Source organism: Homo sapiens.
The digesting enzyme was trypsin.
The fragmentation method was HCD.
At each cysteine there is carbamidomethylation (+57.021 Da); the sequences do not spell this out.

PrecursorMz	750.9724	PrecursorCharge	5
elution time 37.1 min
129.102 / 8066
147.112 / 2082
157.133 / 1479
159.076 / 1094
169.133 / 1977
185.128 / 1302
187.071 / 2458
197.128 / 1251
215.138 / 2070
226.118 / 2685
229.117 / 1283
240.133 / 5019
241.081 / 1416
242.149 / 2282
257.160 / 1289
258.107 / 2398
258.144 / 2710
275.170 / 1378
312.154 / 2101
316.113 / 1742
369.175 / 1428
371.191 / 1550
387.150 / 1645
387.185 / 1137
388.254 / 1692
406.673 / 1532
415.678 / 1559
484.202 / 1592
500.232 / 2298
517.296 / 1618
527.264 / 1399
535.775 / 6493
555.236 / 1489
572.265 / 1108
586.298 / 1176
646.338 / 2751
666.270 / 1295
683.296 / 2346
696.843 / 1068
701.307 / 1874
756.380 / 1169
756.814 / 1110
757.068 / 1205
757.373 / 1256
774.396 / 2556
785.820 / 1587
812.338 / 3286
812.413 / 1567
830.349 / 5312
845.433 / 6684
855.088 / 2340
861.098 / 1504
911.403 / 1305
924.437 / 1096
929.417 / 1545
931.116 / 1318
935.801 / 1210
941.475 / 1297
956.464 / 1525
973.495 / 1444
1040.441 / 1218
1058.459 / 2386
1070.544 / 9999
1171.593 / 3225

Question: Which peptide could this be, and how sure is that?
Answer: EKEDAQEVELQEGKVHSESDKAITPQAQEELQK
P(correct): 99%

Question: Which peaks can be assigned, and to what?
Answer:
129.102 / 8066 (y1-H2O)
147.112 / 2082 (y1)
157.133 / 1479 (internal AI-CO)
159.076 / 1094 (internal DA-CO)
169.133 / 1977 (n/a)
185.128 / 1302 (internal AI)
187.071 / 2458 (internal DA)
197.128 / 1251 (internal IT-H2O)
215.138 / 2070 (internal IT)
226.118 / 2685 (internal PQ)
229.117 / 1283 (internal EV)
240.133 / 5019 (b2-H2O)
241.081 / 1416 (n/a)
242.149 / 2282 (internal LQ)
257.160 / 1289 (y2-H2O)
258.107 / 2398 (internal QE)
258.144 / 2710 (b2)
275.170 / 1378 (y2)
312.154 / 2101 (n/a)
316.113 / 1742 (internal EDA)
369.175 / 1428 (b3-H2O)
371.191 / 1550 (internal ELQ)
387.150 / 1645 (internal QEE)
387.185 / 1137 (b3)
388.254 / 1692 (y3)
406.673 / 1532 (b7-H2O²⁺)
415.678 / 1559 (b7²⁺)
484.202 / 1592 (b4-H2O)
500.232 / 2298 (internal ELQE)
517.296 / 1618 (y4)
527.264 / 1399 (y9-NH3²⁺)
535.775 / 6493 (y9²⁺)
555.236 / 1489 (b5-H2O)
572.265 / 1108 (n/a)
586.298 / 1176 (y10²⁺)
646.338 / 2751 (y5)
666.270 / 1295 (n/a)
683.296 / 2346 (b6-H2O)
696.843 / 1068 (n/a)
701.307 / 1874 (b6)
756.380 / 1169 (y6-H2O)
756.814 / 1110 (n/a)
757.068 / 1205 (n/a)
757.373 / 1256 (y6-NH3)
774.396 / 2556 (y6)
785.820 / 1587 (n/a)
812.338 / 3286 (b7-H2O)
812.413 / 1567 (n/a)
830.349 / 5312 (b7)
845.433 / 6684 (y7)
855.088 / 2340 (n/a)
861.098 / 1504 (n/a)
911.403 / 1305 (b8-H2O)
924.437 / 1096 (n/a)
929.417 / 1545 (b8)
931.116 / 1318 (n/a)
935.801 / 1210 (n/a)
941.475 / 1297 (y25³⁺)
956.464 / 1525 (y8-NH3)
973.495 / 1444 (y8)
1040.441 / 1218 (b9-H2O)
1058.459 / 2386 (b9)
1070.544 / 9999 (y9)
1171.593 / 3225 (y10)

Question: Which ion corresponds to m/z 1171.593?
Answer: At m/z 1171.593: y10, corresponding to the last 10 residues (TPQAQEELQK), charge 1+.

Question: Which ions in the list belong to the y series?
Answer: y1, y2, y3, y4, y5, y6, y7, y8, y9, y10 and y25.